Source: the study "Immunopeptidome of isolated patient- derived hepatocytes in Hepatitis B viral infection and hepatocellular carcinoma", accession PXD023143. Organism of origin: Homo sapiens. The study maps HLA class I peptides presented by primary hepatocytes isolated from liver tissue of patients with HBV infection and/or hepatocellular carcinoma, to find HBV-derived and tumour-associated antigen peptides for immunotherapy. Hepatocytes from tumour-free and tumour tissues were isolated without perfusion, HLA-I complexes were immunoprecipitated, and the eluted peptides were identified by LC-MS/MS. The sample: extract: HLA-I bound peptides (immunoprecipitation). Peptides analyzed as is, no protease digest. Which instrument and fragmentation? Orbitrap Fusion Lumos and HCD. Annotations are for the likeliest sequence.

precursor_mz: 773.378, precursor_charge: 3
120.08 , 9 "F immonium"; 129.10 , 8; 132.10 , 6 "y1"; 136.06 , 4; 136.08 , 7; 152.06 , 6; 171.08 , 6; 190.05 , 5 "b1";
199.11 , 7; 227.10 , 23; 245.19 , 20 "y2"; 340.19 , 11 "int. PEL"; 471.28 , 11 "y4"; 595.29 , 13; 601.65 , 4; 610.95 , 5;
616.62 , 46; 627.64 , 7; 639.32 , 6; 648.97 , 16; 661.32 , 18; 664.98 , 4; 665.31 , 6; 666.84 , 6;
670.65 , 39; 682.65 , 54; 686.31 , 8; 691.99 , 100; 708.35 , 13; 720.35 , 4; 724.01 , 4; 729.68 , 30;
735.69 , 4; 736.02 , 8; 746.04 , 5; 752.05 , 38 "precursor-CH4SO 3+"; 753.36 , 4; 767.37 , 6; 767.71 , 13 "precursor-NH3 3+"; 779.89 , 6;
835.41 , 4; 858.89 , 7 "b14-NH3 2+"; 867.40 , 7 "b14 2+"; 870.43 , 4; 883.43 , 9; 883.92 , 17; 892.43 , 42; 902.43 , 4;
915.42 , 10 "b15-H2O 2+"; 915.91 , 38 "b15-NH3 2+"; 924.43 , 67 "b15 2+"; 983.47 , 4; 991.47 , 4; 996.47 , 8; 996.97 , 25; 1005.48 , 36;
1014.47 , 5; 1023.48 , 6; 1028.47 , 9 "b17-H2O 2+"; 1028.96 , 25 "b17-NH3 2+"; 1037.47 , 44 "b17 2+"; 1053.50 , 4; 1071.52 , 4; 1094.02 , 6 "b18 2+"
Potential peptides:
1. (ac)-M(ox)NPDLRRERDSASFNPELL (0.90)
Calculated monoisotopic mass: 2317.1121 Da | Bond coverage: 5 of 18 | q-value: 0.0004 | Protein: Peroxisomal acyl-coenzyme A oxidase 1 (ACOX1, Q15067) | Residues: 1-19 | Order not fixed by the main ion series: N2-F14, P16-E17